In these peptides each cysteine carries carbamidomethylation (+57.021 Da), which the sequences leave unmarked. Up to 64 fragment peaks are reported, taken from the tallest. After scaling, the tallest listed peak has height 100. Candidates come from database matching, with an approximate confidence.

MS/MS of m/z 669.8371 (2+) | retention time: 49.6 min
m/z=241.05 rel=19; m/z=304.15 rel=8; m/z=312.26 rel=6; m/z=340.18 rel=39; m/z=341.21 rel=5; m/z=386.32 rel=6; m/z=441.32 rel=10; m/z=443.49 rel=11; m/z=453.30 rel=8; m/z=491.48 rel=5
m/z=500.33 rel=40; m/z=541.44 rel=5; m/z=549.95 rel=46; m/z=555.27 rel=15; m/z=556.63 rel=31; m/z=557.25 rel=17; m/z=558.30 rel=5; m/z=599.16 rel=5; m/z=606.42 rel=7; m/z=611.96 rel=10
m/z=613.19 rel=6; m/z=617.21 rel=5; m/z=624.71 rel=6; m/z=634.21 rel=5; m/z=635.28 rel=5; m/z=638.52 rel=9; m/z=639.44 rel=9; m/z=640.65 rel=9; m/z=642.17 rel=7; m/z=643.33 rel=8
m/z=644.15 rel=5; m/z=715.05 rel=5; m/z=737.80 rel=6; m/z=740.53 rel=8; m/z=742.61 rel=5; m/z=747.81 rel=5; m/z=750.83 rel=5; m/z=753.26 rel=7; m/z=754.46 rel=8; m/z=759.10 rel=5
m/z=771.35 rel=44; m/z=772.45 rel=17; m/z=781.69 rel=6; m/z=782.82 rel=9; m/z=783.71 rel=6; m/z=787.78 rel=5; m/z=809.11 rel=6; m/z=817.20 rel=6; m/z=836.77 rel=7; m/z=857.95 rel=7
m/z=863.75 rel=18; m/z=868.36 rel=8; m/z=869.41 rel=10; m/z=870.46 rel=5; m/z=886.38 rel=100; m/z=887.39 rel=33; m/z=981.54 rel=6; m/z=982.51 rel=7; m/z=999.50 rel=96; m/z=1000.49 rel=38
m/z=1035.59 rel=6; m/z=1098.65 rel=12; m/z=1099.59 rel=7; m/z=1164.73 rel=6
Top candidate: [Formyl]-VLVLDDTNHER, 0.85
Share of listed intensity explained: 67%
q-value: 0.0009
Protein's organism: Rattus norvegicus
Measured neutral mass: 1337.660 Da
Peak annotations:
| m/z | ion |
|---|---|
| 241.05 | b2 |
| 304.15 | y2 |
| 312.26 | a3 |
| 340.18 | b3 |
| 386.32 | y6^2 |
| 441.32 | y3 |
| 453.30 | b4 |
| 500.33 | y8^2 |
| 549.95 | y9^2 |
| 555.27 | y4 |
| 606.42 | y10^2 |
| 753.26 | y6-18 |
| 771.35 | y6 |
| 772.45 | y6 isotope |
| 868.36 | y7-18 |
| 869.41 | y7-17 |
| 886.38 | y7 |
| 887.39 | y7 isotope |
| 981.54 | y8-18 |
| 982.51 | y8-17 |
| 999.50 | y8 |
| 1000.49 | y8 isotope |
| 1035.59 | b9 |
| 1098.65 | y9 |
| 1099.59 | y9 isotope |

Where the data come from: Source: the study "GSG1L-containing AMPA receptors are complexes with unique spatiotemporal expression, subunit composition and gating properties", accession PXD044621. Species: Rattus norvegicus. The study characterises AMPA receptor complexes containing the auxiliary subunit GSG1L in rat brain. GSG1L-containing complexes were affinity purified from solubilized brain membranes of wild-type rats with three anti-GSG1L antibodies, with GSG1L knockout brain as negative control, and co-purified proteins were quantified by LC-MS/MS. Affinity purification from solubilized rat brain membranes; SDS-PAGE, silver stain, lanes cut in two, in-gel trypsin digestion; nano-LC C18 reversed phase, Orbitrap Elite, positive ESI, CID top-10 data-dependent acquisition. Digestion was done with trypsin. Spectrometer: LTQ Orbitrap Elite. MS2 resolution: low (0.5 m/z tolerance).